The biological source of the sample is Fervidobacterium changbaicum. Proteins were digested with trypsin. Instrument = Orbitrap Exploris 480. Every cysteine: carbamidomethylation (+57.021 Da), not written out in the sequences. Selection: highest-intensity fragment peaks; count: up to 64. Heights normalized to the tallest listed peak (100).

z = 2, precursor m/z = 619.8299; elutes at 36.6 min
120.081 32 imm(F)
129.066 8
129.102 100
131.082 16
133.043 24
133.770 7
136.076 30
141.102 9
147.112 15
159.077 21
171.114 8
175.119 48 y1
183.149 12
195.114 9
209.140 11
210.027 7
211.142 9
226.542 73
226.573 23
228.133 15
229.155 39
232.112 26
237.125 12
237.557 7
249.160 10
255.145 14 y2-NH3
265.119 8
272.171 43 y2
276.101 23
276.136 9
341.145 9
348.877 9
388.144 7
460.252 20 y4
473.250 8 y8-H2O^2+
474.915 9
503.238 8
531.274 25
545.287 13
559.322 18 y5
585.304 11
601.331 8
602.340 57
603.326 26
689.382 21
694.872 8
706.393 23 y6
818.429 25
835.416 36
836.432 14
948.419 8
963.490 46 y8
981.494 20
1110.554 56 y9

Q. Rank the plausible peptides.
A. KFQEFVSTPR - high, 99%